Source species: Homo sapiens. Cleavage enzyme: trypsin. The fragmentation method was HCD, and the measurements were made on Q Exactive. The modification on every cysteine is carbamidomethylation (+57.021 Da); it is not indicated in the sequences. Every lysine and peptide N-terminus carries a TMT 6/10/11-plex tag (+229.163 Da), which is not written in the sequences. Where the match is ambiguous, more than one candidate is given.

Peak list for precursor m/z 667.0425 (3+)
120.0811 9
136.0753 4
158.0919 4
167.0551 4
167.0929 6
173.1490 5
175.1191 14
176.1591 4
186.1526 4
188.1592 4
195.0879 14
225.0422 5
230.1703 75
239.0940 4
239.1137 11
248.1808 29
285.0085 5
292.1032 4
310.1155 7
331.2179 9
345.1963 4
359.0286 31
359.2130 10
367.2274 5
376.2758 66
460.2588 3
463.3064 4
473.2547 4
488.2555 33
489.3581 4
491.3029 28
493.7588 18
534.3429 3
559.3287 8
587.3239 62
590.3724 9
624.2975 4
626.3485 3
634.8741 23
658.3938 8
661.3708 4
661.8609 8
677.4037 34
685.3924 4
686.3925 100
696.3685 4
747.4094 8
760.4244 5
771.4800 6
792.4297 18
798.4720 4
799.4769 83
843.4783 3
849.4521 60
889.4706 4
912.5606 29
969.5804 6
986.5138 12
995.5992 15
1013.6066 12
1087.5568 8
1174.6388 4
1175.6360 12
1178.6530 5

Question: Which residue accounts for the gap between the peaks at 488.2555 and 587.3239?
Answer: Observed difference: 99.0684. Matching residue: valine (V). Residue mass: 99.0684.

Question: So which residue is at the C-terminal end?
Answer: K = lysine.

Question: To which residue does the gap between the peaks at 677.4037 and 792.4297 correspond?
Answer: Spacing 115.0260 -> aspartate (D), residue mass 115.0269.

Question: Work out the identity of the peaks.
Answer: 376.2758: y1, 491.3029: y2, 590.3724: y3, 677.4037: y4, 792.4297: y5, 849.4521: y6, 986.5138: y7, 493.7588: y7++, 1087.5568: y8, 359.2130: b1, 488.2555: b2, 587.3239: b3, 686.3925: b4, 799.4769: b5, 912.5606: b6, 1013.6066: b7, 661.8609: b10++, 995.5992: b7-H2O, 696.3685: b11-H2O++, 331.2179: a1, 460.2588: a2, 559.3287: a3, 658.3938: a4, 771.4800: a5, 661.3708: precursor-NH3+++, 167.0929: internal HG-CO, 195.0879: internal HG, 239.1137: internal TH, 310.1155: internal HGD, 230.1703: intact tag

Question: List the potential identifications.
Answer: EEVVLLTHGDSVDK, probability 0.99

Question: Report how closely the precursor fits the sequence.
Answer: The calculated m/z comes out at 667.0419, for an error of +0.9 ppm.

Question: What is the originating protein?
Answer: GMP synthase [glutamine-hydrolyzing] (GMPS, P49915), residues 146 to 159.